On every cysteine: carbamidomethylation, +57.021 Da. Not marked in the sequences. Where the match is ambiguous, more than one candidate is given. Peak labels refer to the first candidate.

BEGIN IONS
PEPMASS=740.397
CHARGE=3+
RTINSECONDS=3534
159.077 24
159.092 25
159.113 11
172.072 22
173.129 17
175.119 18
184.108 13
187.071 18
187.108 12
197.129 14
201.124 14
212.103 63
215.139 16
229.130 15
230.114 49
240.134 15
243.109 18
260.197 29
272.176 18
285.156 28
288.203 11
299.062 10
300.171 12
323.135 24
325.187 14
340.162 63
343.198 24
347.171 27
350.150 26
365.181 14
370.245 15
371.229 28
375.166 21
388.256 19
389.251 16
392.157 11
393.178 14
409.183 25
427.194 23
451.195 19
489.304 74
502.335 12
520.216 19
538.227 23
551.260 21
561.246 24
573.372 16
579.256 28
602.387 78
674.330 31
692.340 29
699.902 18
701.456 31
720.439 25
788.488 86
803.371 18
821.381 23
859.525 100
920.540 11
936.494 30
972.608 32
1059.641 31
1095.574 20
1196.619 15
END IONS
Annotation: y2 (260.197); y3 (388.256); y4 (489.304); y5 (602.387); y6 (701.456); y7 (788.488); y8 (859.525); y9 (972.608); y10 (1059.641); y13 2+ (699.902); b3 (230.114); b4 (393.178); b5 (579.256); b6 (692.340); b7 (821.381); y3-H2O (370.245); y3-NH3 (371.229); b3-H2O (212.103); b4-H2O (375.166); b5-H2O (561.246); b6-H2O (674.330); b7-H2O (803.371); a4 (365.181); a5 (551.260); internal-GT (159.077); internal-SV-CO (159.113); internal-SL-CO (173.129); internal-SV (187.108); internal-LT-H2O (197.129); internal-SL (201.124); internal-LT (215.139); internal-NQ (243.109); internal-WI-CO (272.176); internal-WI (300.171); internal-LTQ-H2O (325.187); internal-PNQ (340.162); internal-LTQ (343.198); internal-YW (350.150); internal-PNQS (427.194); internal-TYW (451.195); imm(W) (159.092)
Likeliest peptide: AGTYWIEPNQSLASVLTQLK
Probability correct: 0.99
Lower-ranked matches: -
Molecular formula: C101H159N25O31 | Monoisotopic mass: 2218.1634 Da | Matched intensity: 74% | Bonds covered: 14 of 19 | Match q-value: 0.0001 | From protein: Endolytic murein transglycosylase (mltG, B6EJ03) | Residues: 85-104 | Observed mass: 2218.169 Da | Order not shown by the fragments: A1-T3, P8-Q10, L19-K20

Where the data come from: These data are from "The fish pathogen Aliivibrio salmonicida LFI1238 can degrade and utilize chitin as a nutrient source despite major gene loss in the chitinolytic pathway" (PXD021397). Organism: Aliivibrio salmonicida LFI1238. The sample: strain: LFI1238; medium: minimal medium with 1% beta-chitin as sole carbon source; time: mid-exponential phase. Proteins were cut into peptides with trypsin. Fragmentation was carried out by HCD, with Q Exactive as the instrument.